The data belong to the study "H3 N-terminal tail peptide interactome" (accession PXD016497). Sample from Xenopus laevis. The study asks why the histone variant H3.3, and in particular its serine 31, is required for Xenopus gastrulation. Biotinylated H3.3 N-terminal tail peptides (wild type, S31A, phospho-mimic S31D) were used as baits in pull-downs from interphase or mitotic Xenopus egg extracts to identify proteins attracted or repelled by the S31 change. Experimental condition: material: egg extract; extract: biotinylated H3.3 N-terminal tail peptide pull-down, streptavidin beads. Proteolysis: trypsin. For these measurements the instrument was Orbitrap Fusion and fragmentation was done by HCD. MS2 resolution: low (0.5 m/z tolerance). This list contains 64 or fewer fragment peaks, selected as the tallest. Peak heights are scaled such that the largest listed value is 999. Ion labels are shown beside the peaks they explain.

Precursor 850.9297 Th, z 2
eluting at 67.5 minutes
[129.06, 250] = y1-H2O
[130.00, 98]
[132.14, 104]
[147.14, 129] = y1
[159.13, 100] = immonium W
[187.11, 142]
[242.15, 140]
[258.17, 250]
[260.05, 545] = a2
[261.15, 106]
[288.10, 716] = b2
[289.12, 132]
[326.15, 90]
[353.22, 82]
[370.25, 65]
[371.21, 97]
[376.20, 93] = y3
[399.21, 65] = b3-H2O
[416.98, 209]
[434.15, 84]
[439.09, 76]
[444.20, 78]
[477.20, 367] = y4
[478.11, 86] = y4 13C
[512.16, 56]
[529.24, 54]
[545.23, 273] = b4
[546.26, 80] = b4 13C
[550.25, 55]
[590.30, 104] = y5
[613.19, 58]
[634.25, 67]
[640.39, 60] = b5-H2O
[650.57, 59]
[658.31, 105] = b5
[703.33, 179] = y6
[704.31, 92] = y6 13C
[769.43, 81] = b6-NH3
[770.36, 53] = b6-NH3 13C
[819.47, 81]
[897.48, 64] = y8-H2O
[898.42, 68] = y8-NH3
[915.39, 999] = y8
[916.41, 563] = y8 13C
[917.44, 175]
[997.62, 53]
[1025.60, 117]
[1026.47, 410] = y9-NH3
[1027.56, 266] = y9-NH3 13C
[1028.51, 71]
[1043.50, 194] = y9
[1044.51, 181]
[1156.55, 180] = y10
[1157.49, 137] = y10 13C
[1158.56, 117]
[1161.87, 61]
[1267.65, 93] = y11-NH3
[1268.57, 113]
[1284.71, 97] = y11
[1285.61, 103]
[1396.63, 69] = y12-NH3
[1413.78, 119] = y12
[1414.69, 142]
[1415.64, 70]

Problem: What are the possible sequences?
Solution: TWEQIQPDLLTNDK
Conf.: high
Other possibilities: -